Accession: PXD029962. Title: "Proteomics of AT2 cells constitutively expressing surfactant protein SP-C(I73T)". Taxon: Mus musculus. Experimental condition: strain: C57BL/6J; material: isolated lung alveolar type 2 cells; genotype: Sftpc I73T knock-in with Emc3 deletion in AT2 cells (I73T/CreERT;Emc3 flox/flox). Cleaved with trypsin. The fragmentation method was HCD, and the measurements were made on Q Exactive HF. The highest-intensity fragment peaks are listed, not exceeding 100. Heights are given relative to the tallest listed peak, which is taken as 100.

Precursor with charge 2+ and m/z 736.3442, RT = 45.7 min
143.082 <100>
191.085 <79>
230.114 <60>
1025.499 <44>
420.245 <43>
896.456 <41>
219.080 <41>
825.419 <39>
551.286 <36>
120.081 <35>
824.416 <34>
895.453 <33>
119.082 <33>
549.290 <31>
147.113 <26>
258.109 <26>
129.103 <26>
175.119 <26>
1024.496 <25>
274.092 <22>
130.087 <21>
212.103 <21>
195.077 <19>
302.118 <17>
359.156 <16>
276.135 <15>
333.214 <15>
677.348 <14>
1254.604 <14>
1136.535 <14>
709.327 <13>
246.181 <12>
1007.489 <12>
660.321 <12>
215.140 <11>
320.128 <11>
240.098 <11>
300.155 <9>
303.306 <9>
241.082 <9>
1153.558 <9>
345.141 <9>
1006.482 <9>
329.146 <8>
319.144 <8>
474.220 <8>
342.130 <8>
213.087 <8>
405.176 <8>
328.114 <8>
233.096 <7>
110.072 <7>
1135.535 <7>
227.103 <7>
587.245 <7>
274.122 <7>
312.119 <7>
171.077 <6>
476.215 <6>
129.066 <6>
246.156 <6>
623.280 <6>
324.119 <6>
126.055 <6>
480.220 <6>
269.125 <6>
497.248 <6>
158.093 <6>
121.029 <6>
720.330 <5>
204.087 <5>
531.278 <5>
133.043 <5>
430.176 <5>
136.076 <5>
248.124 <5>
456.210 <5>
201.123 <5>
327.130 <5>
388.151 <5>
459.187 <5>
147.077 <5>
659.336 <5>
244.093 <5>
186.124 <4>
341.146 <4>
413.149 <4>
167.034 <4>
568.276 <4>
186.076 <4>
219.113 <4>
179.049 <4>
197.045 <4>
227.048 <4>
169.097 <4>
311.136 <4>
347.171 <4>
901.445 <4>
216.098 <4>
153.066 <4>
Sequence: SMTQEAFQESSVK
Confidence: high
Modifications: none | Formula: C61H98N16O24S | Monoisotopic mass: 1470.6661 Da | Precursor mass error: +5.3 ppm | Intensity explained: 40% | Bonds covered: 11 of 12 | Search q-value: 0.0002 | Observed mass: 1470.674 Da | Order not shown by the fragments: S1-M2
Fragment assignments:
m/z 191.085: a2
m/z 420.245: y4
m/z 219.080: b2
m/z 120.081: imm(F)
m/z 824.416: y7
m/z 895.453: y8
m/z 549.290: y5
m/z 147.113: y1
m/z 129.103: y1-18
m/z 1024.496: y9
m/z 130.087: y1-17
m/z 302.118: b3-18
m/z 359.156: internal TQE
m/z 333.214: y3
m/z 677.348: y6
m/z 246.181: y2
m/z 660.321: y6-17
m/z 320.128: b3
m/z 345.141: internal QES
m/z 1006.482: y9-18
m/z 329.146: internal QEA
m/z 405.176: internal FQE
m/z 1135.535: y10-17
m/z 476.215: internal QEAF
m/z 531.278: y5-18
m/z 430.176: b4-18
m/z 327.130: internal QES-18
m/z 659.336: y6-18
m/z 341.146: internal TQE-18
m/z 311.136: internal QEA-18
m/z 347.171: internal AFQ